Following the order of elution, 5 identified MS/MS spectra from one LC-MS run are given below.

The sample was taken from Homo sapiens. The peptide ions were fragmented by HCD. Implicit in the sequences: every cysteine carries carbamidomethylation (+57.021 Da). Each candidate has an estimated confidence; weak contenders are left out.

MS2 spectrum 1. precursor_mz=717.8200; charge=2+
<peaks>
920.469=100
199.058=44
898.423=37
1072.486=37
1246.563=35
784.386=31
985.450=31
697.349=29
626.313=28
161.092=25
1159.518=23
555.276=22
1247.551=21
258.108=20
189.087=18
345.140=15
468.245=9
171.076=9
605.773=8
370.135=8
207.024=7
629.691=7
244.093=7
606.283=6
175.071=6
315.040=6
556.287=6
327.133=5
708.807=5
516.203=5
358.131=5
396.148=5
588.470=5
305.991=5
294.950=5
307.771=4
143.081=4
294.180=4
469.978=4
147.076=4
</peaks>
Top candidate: TSSSSSNSAASSSFK (very strong)
Species: Homo sapiens
Order not fixed by the main ion series: T1-S2, F14-K15
Matched peaks: y9 = 898.423 | y11 = 1072.486 | y8 = 784.386 | y10 = 985.450 | y7 = 697.349 | y6 = 626.313 | a2 = 161.092 | y12 = 1159.518 | y5 = 555.276 | b3-18 = 258.108 | b2 = 189.087 | b4-18 = 345.140 | y4 = 468.245 | b2-18 = 171.076 | int(SS) = 175.071 | parent-18^2+ = 708.807 | int(AA) = 143.081 | y2 = 294.180 | int(SS-28) = 147.076

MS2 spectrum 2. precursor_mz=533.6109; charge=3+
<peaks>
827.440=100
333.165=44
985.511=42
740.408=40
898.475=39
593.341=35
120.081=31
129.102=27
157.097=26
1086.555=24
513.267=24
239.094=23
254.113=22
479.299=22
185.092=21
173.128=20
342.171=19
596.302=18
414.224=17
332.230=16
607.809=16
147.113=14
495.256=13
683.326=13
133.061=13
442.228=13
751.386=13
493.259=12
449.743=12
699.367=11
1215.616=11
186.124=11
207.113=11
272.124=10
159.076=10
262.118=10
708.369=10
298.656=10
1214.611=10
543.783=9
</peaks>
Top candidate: PSSLGATSASFNFGKK (very strong)
Species: Homo sapiens
Order not fixed by the main ion series: G14-K15
Matched peaks: y7 = 827.440 | y9 = 985.511 | y6 = 740.408 | y8 = 898.475 | y5 = 593.341 | immonium F = 120.081 | y1-18 = 129.102 | a2 = 157.097 | y10 = 1086.555 | b6 = 513.267 | b3-18 = 254.113 | y4 = 479.299 | b2 = 185.092 | b7-18 = 596.302 | y7^2+ = 414.224 | y3 = 332.230 | y12^2+ = 607.809 | y1 = 147.113 | b6-18 = 495.256 | b5 = 442.228 | y15^2+ = 751.386 | y9^2+ = 493.259 | y8^2+ = 449.743 | y12 isotope = 1215.616 | int(GK) = 186.124 | b3 = 272.124 | int(SA) = 159.076 | int(FN) = 262.118 | y12 = 1214.611 | y10^2+ = 543.783

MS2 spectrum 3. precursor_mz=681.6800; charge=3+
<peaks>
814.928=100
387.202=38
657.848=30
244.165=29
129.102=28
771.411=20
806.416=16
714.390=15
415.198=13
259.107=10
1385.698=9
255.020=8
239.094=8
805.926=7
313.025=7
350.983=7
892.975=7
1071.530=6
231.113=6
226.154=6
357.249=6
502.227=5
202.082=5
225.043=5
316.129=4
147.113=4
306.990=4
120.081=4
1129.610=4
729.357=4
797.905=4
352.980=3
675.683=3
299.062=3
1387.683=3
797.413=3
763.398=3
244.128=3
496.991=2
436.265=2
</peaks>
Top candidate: [-17.0265]-QFGVSNLGQEEKKEELPK (strong)
Species: Homo sapiens
Order not fixed by the main ion series: Q1-F2, G8-Q9, K12-E15
Matched peaks: y14^2+ = 814.928 | a4 = 387.202 | y11^2+ = 657.848 | y2 = 244.165 | y1-18 = 129.102 | y13^2+ = 771.411 | y14-17^2+ = 806.416 | y12^2+ = 714.390 | b4 = 415.198 | b2 = 259.107 | y14-18^2+ = 805.926 | y16^2+ = 892.975 | a2 = 231.113 | y2-18 = 226.154 | y3 = 357.249 | b5 = 502.227 | int(SN) = 202.082 | b3 = 316.129 | y1 = 147.113 | immonium F = 120.081 | y9 = 1129.610 | b7 = 729.357 | parent-18^3+ = 675.683 | int(GVS) = 244.128 | y7^2+ = 436.265

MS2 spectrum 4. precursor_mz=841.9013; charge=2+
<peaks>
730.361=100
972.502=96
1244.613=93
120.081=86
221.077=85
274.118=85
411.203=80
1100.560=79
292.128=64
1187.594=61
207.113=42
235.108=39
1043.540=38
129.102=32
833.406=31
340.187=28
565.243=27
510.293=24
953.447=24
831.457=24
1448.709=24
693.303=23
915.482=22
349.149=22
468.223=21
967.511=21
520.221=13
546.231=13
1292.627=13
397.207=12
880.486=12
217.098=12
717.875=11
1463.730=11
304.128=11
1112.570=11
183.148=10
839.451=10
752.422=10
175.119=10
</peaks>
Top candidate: FSGFGSGAGGKPLEGLSN[+0.9840] (very strong)
Species: Homo sapiens
Order not fixed by the main ion series: F1-S2, G10-K11, P12-L13, G15-L16, S17-N18
Matched peaks: y7 = 730.361 | y10 = 972.502 | y14 = 1244.613 | immonium F = 120.081 | y2 = 221.077 | b3-18 = 274.118 | y12 = 1100.560 | b3 = 292.128 | y13 = 1187.594 | a2 = 207.113 | b2 = 235.108 | y11 = 1043.540 | int(PLE) = 340.187 | b6-18 = 565.243 | int(PLEGL) = 510.293 | b11 = 953.447 | y16 = 1448.709 | b8-18 = 693.303 | y9 = 915.482 | int(SGFG) = 349.149 | b11-18^2+ = 468.223 | y5 = 520.221 | b14 = 1292.627 | int(PLEG) = 397.207 | b2-18 = 217.098

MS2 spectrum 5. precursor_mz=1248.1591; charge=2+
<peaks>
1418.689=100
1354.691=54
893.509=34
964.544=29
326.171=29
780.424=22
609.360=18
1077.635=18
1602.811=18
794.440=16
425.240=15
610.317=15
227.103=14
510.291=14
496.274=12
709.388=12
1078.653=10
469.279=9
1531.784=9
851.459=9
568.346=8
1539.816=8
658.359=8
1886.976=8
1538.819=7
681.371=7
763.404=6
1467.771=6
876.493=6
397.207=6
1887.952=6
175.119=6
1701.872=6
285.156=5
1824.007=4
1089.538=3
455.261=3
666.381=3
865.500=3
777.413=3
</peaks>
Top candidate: IAPEVVGQVAIPMTGM[+15.9949]INGNQAIR (strong); or IAPEVVGQVAIPM[+15.9949]TGMINGNQAIR (very weak)
These differ only in where the modification sits.
Species: Homo sapiens
Order not fixed by the main ion series: I1-V5, P12-T14, G15-N18, G19-I23
Matched peaks under the best match: y13 = 1418.689 | y13-64 = 1354.691 | b9 = 893.509 | b10 = 964.544 | int(PEV) = 326.171 | b6 = 609.360 | b11 = 1077.635 | y15 = 1602.811 | b8 = 794.440 | int(PEVV) = 425.240 | int(PEVVGQ) = 610.317 | int(PE) = 227.103 | b5 = 510.291 | y14 = 1531.784 | y15-64 isotope = 1539.816 | y6 = 658.359 | y18 = 1886.976 | y15-64 = 1538.819 | y14-64 = 1467.771 | b9-17 = 876.493 | int(APEV) = 397.207 | y1 = 175.119 | y16 = 1701.872 | int(VGQ) = 285.156 | y10 = 1089.538 | b7 = 666.381 | b8-17 = 777.413